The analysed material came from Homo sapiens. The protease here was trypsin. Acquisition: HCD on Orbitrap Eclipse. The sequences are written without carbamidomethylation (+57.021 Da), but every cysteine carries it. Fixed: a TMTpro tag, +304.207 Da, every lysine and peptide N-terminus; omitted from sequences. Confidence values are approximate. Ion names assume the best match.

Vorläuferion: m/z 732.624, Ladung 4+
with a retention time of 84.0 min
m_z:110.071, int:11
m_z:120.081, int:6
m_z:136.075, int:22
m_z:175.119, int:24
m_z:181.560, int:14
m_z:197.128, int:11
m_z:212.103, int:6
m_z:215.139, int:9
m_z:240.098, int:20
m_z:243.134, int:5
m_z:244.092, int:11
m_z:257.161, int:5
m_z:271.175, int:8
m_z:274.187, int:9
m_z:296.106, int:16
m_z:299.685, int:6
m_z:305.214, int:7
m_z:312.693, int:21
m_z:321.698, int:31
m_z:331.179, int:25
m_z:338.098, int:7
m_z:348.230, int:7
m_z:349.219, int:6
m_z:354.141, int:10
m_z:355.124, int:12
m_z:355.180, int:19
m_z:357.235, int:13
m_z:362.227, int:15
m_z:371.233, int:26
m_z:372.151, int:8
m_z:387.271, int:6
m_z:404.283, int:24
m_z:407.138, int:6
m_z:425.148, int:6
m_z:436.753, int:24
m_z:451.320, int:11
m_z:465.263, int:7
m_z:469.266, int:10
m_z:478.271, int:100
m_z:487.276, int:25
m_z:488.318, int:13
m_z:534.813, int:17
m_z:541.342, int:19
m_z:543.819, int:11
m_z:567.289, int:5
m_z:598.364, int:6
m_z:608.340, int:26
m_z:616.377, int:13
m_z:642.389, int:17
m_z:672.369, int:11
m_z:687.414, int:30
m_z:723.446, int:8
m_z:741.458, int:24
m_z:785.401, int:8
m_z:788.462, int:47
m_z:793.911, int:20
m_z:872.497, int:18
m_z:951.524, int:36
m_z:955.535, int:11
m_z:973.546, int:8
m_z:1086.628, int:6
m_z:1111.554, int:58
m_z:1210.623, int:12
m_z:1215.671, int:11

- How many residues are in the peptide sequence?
  Residue count: 22.

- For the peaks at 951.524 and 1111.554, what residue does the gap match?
  Subtraction gives 160.030, which matches the residue mass of cysteine (C) with carbamidomethylation (160.031).

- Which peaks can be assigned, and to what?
  175.119 [y1+], 274.187 [y2+], 387.271 [y3+], 488.318 [y4+], 616.377 [y5+], 687.414 [y6+], 788.462 [y7+], 951.524 [y8+], 1111.554 [y9+], 1210.623 [y10+], 404.283 [b1+], 541.342 [b2+], 271.175 [b2++], 642.389 [b3+], 321.698 [b3++], 741.458 [b4+], 371.233 [b4++], 872.497 [b5+], 436.753 [b5++], 973.546 [b6+], 487.276 [b6++], 1086.628 [b7+], 543.819 [b7++], 1215.671 [b8+], 608.340 [b8++], 672.369 [b9++], 793.911 [b11++], 257.161 [y2-NH3+], 598.364 [y5-H2O+], 299.685 [y5-H2O++], 312.693 [b3-H2O++], 723.446 [b4-H2O+], 362.227 [b4-H2O++], 955.535 [b6-H2O+], 478.271 [b6-H2O++], 534.813 [b7-H2O++], 785.401 [b11-NH3++], 197.128 [TL-H2O internal], 215.139 [TL internal], 243.134 [LE internal], 244.092 [QD internal], 372.151 [QQD internal], 407.138 [CYT-H2O internal], 425.148 [CYT internal], 110.071 [immonium H], 136.075 [immonium Y], 305.214 [tag ion]

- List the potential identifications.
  {"VHTVMTLEQQDMVCYTAQTLVR": 0.99}

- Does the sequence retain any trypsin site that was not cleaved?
  None.

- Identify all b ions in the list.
  b1, b2, b3, b4, b5, b6, b7, b8, b9 and b11.

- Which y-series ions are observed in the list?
  y1, y2, y3, y4, y5, y6, y7, y8, y9 and y10.